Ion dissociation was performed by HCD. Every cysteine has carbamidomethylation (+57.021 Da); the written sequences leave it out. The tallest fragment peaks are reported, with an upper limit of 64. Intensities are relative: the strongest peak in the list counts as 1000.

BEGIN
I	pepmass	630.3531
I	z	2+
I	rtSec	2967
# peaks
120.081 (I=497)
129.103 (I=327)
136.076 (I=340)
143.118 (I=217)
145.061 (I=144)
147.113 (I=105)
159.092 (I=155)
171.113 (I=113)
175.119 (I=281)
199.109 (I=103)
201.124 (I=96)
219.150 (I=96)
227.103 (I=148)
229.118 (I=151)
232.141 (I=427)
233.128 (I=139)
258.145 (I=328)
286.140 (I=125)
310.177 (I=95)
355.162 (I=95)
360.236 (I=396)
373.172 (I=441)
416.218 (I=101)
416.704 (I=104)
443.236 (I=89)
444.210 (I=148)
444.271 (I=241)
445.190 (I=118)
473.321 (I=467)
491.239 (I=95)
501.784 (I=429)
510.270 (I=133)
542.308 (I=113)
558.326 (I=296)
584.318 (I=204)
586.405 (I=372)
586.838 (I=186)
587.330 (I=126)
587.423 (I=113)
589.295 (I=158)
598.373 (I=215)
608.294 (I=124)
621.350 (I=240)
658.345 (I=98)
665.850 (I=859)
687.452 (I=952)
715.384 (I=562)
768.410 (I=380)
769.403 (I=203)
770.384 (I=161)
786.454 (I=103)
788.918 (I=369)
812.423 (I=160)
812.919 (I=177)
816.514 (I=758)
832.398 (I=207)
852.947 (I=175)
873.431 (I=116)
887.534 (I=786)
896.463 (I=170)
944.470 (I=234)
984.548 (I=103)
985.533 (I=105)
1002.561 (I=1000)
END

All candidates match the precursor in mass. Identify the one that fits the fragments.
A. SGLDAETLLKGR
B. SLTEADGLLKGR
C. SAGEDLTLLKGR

A (SGLDAETLLKGR). The b and y ions that match come to 16 for A, 7 for B and 7 for C.

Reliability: 99%
Peak assignments:
y9: 1002.561
y6: 687.452
y8: 887.534
y4: 473.321
b4: 373.172
y9(2+): 501.784
y2: 232.141
y3: 360.236
y5: 586.405
b3: 258.145
y10(2+): 558.326
y1: 175.119
y8(2+): 444.271
precursor-18(2+): 621.350
int GL-28: 143.118
y11(2+): 586.838
int LD: 229.118
b5: 444.210
b2: 145.061
int GLD: 286.140
int GL: 171.113
y9-17: 985.533
y9-18: 984.548
a5: 416.218
int LD-28: 201.124
b4-18: 355.162